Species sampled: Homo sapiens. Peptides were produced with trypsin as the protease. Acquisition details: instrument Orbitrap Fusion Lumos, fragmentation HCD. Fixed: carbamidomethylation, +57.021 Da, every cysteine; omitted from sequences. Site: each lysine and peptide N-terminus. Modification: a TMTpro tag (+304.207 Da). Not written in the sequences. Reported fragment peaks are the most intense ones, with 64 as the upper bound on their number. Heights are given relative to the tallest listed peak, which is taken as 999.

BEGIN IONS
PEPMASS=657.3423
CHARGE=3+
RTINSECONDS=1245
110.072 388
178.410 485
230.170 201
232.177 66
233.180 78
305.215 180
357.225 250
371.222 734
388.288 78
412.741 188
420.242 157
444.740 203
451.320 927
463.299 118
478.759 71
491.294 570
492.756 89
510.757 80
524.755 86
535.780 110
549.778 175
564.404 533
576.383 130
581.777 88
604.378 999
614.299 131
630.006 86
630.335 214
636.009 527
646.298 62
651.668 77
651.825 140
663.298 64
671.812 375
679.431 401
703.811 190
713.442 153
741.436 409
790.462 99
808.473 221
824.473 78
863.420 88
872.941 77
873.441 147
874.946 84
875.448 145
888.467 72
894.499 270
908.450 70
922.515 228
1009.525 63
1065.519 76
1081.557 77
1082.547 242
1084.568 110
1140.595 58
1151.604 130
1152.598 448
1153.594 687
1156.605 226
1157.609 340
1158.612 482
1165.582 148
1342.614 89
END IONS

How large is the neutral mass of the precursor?
Multiplying (m/z − 1.00728) by 3 gives a neutral mass of 1969.005 Da.

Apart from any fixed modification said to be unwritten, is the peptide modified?
Yes (oxidation on M4).

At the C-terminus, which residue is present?
K (lysine).

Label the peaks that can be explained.
mz,ion
451.320,y1 +K
564.404,y2 +I
679.431,y3 +D
808.473,y4 +E
922.515,y5 +N
1082.547,y6 +C
491.294,b1 +W
604.378,b2 +I
741.436,b3 +H
371.222,b3^2
888.467,b4 +M(ox)
444.740,b4^2
524.755,b5^2 +C
581.777,b6^2 +N
646.298,b7^2 +E
703.811,b8^2 +D
790.462,y4-H2O
1065.519,y6-NH3
1165.582,y7-CH4SO
824.473,b4-CH4SO
1342.614,b8-CH4SO
463.299,a1
576.383,a2
713.442,a3
636.009,precursor-CH4SO^3
651.668,precursor-NH3^3
110.072,immonium H
305.215,tag ion

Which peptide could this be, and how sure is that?
  WIHM(ox)CNEDIK: very strong, 99%

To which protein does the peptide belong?
Conserved oligomeric Golgi complex subunit 1 (COG1, Q8WTW3), residues 354 to 363.

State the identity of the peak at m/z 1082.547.
The signal at m/z 1082.547 is annotated y6: the last 6 residues (CNEDIK), charge 1+.

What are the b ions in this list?
b1, b2, b3, b4, b5, b6, b7 and b8.

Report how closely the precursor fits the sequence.
The theoretical value, m/z 657.3422, yields a relative error of +0.2 ppm.